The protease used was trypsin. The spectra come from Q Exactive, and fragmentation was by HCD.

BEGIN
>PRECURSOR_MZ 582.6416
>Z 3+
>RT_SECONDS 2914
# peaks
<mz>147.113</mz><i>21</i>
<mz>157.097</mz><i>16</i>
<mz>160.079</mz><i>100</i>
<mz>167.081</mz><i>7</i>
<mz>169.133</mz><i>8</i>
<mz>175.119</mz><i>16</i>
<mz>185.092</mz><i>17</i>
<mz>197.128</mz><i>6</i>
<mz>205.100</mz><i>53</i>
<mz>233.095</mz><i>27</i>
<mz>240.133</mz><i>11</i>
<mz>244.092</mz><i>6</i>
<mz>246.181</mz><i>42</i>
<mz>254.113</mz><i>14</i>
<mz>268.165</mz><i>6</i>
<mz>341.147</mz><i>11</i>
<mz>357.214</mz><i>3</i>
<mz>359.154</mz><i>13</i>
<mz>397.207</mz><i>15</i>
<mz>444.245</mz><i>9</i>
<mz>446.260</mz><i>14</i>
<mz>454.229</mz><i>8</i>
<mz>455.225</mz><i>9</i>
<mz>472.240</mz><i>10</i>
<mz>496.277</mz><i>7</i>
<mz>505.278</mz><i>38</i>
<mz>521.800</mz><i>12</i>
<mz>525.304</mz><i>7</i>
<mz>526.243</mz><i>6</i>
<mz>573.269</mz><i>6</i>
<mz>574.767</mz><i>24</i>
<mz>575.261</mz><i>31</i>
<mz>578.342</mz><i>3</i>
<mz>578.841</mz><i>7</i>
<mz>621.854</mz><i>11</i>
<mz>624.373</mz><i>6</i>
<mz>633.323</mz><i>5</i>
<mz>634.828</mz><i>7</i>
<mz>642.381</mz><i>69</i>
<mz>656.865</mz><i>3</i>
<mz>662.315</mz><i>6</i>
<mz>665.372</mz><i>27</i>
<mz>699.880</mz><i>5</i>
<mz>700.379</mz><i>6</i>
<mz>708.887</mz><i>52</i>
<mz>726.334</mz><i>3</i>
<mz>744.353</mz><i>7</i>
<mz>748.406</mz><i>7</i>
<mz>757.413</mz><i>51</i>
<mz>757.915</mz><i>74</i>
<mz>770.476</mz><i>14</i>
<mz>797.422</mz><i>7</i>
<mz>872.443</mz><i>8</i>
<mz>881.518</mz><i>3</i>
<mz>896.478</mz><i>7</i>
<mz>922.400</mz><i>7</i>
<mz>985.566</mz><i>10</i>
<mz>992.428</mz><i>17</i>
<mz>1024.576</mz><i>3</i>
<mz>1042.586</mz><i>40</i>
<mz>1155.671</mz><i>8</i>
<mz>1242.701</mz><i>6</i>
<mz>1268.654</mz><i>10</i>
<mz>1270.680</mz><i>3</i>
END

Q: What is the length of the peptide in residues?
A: 17 residues long.

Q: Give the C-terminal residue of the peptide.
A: Residue: lysine (K).

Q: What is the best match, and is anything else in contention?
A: MTPSSSLGSQKPVAEVK
Confidence in the match: 0.99
Alternatives: none

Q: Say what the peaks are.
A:
m/z 757.915: y15++ 13C
m/z 642.381: y6
m/z 205.100: a2
m/z 708.887: y14++
m/z 757.413: y15++
m/z 246.181: y2
m/z 1042.586: y10
m/z 505.278: y15+++
m/z 233.095: b2
m/z 665.372: y13++
m/z 147.113: y1
m/z 185.092: int PS
m/z 157.097: int PS-CO
m/z 397.207: int PVAE
m/z 770.476: y7
m/z 446.260: y4
m/z 359.154: int PSSS
m/z 521.800: y10++
m/z 621.854: y12++
m/z 985.566: y9
m/z 472.240: int PSSSL
m/z 1155.671: y11
m/z 169.133: int PV-CO
m/z 496.277: int PVAEV
m/z 167.081: int PS-H2O
m/z 748.406: y15-H2O++
m/z 197.128: int PV
m/z 624.373: y6-H2O
m/z 1242.701: y12
m/z 700.379: y14-NH3++
m/z 268.165: int PVA
m/z 699.880: y14-H2O++
m/z 578.342: y11++
m/z 357.214: y3-H2O
m/z 1024.576: y10-H2O